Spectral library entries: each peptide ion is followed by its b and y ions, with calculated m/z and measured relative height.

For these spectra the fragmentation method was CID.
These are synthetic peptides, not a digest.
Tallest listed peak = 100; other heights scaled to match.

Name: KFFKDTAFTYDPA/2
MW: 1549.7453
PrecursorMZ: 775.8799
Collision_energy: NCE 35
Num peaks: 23
276.171 1 b2
302.135 9 y3
423.239 1 b3
465.198 2 y4
551.334 4 b4
566.246 7 y5
625.316 4 b10(2+)
666.361 7 b5
682.830 77 b11(2+)
711.832 2 y12(2+)
713.314 8 y6
731.356 13 b12(2+)
767.409 4 b6
838.446 10 b7
885.399 3 y8
985.514 23 b8
1000.426 1 y9
1086.562 10 b9
1128.521 2 y10
1249.625 16 b10
1275.589 4 y11
1364.652 100 b11
1422.658 6 y12

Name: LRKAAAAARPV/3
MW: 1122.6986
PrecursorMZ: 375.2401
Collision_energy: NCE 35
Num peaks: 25
215.139 7 y2
221.642 7 y4(2+)
235.166 5 b4(2+)
257.161 53 y5(2+)
270.192 6 b2
270.684 28 b5(2+)
292.679 69 y6(2+)
306.203 51 b6(2+)
328.198 36 y7(2+)
341.722 100 b7(2+)
363.716 17 y8(2+)
371.240 2 y3
398.287 10 b3
427.764 5 y9(2+)
442.277 74 y4
455.291 19 b9(2+)
469.325 21 b4
503.817 2 b10(2+)
505.815 3 y10(2+)
513.314 98 y5
540.362 30 b5
584.352 29 y6
611.399 11 b6
655.389 3 y7
682.436 1 b7

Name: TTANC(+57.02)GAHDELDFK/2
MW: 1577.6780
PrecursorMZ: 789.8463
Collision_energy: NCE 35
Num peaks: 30
294.181 55 y2
388.183 4 b4
409.208 12 y3
487.733 1 y8(2+)
516.243 1 y9(2+)
522.292 12 y4
529.204 1 b10(2+)
548.213 4 b5
596.259 9 y10(2+)
605.235 2 b6
643.259 8 b12(2+)
651.335 22 y5
653.280 28 y11(2+)
676.272 4 b7
688.799 65 y12(2+)
716.794 2 b13(2+)
739.322 13 y13(2+)
766.362 27 y6
813.331 11 b8
903.421 41 y7
928.358 24 b9
974.458 12 y8
1031.479 44 y9
1057.400 17 b10
1170.484 17 b11
1191.510 17 y10
1285.511 100 b12
1305.553 10 y11
1376.590 7 y12
1432.580 15 b13

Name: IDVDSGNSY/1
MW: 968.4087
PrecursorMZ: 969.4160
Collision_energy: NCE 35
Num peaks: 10
328.187 3 b3
383.156 2 y3
443.214 7 b4
527.210 14 y5
530.246 19 b5
587.267 12 b6
642.237 10 y6
701.310 43 b7
741.305 2 y7
788.342 100 b8

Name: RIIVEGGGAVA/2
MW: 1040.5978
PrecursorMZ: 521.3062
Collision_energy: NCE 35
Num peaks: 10
189.123 3 y2
383.277 2 b3
427.248 16 b9(2+)
431.225 2 y6
476.782 100 b10(2+)
482.345 3 b4
560.267 2 y7
611.388 3 b5
659.336 1 y8
853.489 23 b9

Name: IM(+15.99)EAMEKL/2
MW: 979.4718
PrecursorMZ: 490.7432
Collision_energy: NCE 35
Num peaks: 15
260.197 15 y2
261.127 27 b2
360.683 3 y6(2+)
389.239 12 y3
390.169 21 b3
425.196 26 b7(2+)
434.201 33 y7(2+)
461.206 14 b4
520.280 15 y4
591.317 22 y5
592.247 17 b5
720.360 100 y6
721.290 62 b6
849.384 22 b7
867.395 18 y7

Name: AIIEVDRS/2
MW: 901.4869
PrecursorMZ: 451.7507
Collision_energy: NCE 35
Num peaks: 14
185.128 40 b2
262.151 4 y2
298.213 20 b3
359.690 93 y6(2+)
377.178 24 y3
399.229 36 b7(2+)
416.232 4 y7(2+)
427.255 22 b4
476.246 36 y4
526.324 16 b5
605.289 77 y5
641.350 3 b6
718.373 100 y6
797.452 11 b7

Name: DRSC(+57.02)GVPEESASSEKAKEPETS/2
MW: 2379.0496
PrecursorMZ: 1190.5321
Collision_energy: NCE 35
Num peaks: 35
433.193 8 y4
519.198 1 b4
562.235 2 y5
576.219 5 b5
675.288 39 b6
690.330 10 y6
761.368 11 y7
772.341 1 b7
845.870 13 b16(2+)
889.463 11 y8
901.383 20 b8
902.926 6 y17(2+)
909.918 14 b17(2+)
974.439 31 b18(2+)
1011.452 1 y19(2+)
1018.505 4 y9
1022.966 2 b19(2+)
1030.426 24 b9
1087.487 24 b20(2+)
1105.537 4 y10
1117.458 6 b10
1133.019 100 y21(2+)
1138.011 29 b21(2+)
1263.606 2 y12
1275.527 8 b12
1350.638 12 y13
1362.559 6 b13
1479.681 8 y14
1491.602 23 b14
1619.697 22 b15
1690.734 12 b16
1705.776 24 y16
1818.829 20 b17
1861.866 1 y18
1947.871 19 b18

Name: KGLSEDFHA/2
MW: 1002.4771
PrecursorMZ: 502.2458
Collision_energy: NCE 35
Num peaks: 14
227.114 8 y2
299.208 2 b3
374.182 64 y3
386.240 2 b4
438.198 4 y8(2+)
457.722 100 b8(2+)
489.209 5 y4
515.282 2 b5
618.252 4 y5
630.309 98 b6
705.284 12 y6
777.378 41 b7
818.368 7 y7
875.389 45 y8

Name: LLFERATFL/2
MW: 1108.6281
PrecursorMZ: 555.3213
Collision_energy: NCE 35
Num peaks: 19
227.175 27 b2
279.170 35 y2
330.197 1 b5(2+)
374.244 5 b3
380.218 5 y3
416.240 5 b7(2+)
442.237 22 y7(2+)
451.255 6 y4
489.774 99 b8(2+)
498.779 14 y8(2+)
503.286 5 b4
607.356 7 y5
659.388 8 b5
730.425 11 b6
736.399 14 y6
831.472 59 b7
883.467 100 y7
978.541 25 b8
996.551 4 y8

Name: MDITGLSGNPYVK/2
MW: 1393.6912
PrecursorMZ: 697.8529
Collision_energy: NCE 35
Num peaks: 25
246.181 2 y2
247.075 5 b2
360.159 12 b3
409.245 2 y3
439.243 1 y8(2+)
461.206 17 b4
506.297 49 y4
518.228 12 b5
574.819 17 y11(2+)
620.340 12 y5
631.312 38 b6
632.333 12 y12(2+)
677.362 74 y6
718.344 23 b7
764.394 100 y7
775.365 5 b8
877.478 21 y8
889.408 27 b9
934.499 56 y9
986.461 1 b10
1035.547 42 y10
1148.631 6 y11
1149.525 7 b11
1248.593 25 b12
1263.658 1 y12

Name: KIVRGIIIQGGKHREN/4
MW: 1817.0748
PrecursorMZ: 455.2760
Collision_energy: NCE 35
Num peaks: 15
278.135 5 y4(2+)
399.204 1 y7(2+)
418.204 4 y3
447.318 100 b8(2+)
511.348 2 b9(2+)
519.776 3 y9(2+)
526.306 38 y14(3+)
539.858 1 b10(2+)
555.263 6 y4
564.001 78 y15(3+)
568.369 3 b11(2+)
576.318 3 y10(2+)
632.417 2 b12(2+)
661.370 1 y12(2+)
780.545 1 b7

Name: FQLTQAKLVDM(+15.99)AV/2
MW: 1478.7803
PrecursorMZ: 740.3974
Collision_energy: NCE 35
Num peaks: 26
276.134 14 b2
336.159 7 y3
389.218 7 b3
451.186 23 y4
490.266 6 b4
495.768 3 y9(2+)
546.292 2 y10(2+)
550.254 11 y5
572.822 3 b10(2+)
602.834 4 y11(2+)
618.325 12 b5
646.339 31 b11(2+)
663.338 10 y6
666.863 5 y12(2+)
681.858 100 b12(2+)
689.362 15 b6
791.433 14 y7
817.457 8 b7
862.470 19 y8
930.541 15 b8
990.529 6 y9
1029.609 69 b9
1091.577 22 y10
1144.636 12 b10
1204.661 28 y11
1291.672 1 b11